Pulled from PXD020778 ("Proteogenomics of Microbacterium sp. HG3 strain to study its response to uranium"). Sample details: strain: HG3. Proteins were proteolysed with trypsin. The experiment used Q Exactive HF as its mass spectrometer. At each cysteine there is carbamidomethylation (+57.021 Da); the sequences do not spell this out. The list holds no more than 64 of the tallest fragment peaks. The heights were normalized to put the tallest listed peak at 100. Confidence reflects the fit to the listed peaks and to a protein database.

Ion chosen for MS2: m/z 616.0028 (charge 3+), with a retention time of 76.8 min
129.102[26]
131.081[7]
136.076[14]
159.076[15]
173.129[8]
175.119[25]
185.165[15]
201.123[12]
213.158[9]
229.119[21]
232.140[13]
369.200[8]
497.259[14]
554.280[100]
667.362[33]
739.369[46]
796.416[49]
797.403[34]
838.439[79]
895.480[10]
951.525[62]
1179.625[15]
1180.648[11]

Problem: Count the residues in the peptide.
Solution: Number of residues: 18.

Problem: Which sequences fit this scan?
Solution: DAARPLDVLVELGGAHGR [99%]

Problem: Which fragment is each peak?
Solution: 159.076 is a2 | 175.119 is y1 | 185.165 is int(VL-CO) | 201.123 is int(LD-CO) | 213.158 is int(VL) | 229.119 is int(LD) | 232.140 is y2 | 369.200 is y3 | 497.259 is y5 | 554.280 is y6 | 667.362 is y7 | 739.369 is b7 | 796.416 is y8 | 838.439 is b8 | 895.480 is y9 | 951.525 is b9 | 1179.625 is b11